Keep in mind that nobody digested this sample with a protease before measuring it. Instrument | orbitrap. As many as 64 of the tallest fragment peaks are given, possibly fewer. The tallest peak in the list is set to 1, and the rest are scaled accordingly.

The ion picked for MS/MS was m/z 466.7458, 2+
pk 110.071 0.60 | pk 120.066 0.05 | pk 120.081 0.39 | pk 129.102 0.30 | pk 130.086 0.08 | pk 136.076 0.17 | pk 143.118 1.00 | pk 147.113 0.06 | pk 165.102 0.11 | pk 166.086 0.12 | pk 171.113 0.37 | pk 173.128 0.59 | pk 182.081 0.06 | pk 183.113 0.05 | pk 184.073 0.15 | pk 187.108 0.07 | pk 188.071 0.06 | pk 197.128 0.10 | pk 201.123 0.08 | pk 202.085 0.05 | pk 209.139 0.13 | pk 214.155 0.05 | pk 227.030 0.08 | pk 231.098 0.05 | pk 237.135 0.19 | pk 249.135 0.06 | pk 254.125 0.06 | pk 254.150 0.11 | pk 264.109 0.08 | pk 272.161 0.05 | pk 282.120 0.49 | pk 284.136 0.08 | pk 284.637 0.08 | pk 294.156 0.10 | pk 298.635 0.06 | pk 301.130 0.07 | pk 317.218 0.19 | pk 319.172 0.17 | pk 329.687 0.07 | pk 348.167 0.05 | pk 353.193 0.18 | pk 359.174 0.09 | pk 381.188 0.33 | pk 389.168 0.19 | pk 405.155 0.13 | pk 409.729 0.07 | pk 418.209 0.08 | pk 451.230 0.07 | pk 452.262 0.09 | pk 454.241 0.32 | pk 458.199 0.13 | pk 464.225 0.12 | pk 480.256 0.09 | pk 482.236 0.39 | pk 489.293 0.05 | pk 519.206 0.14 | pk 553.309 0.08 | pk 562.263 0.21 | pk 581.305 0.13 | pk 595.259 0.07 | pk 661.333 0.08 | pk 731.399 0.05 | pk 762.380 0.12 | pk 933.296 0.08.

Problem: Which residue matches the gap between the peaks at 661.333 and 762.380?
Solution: The gap equals 101.047 and corresponds to threonine (T), which has a residue mass of 101.048.

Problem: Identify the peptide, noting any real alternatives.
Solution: AVTVSGHVY
ID confidence: 99%

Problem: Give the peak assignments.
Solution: imm. H = 110.071, imm. Y = 136.076, a2 = 143.118, b2 = 171.113, y1 = 182.081, b3-H2O = 254.150, int SGH-H2O = 264.109, b3 = 272.161, int SGH = 282.120, int GHV = 294.156, int VSGH = 381.188, y3 = 418.209, y5 = 562.263, y6 = 661.333, y7 = 762.380

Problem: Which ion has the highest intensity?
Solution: m/z 143.118 is labelled a2, which refers to the first 2 residues (AV), charge 1+, minus CO.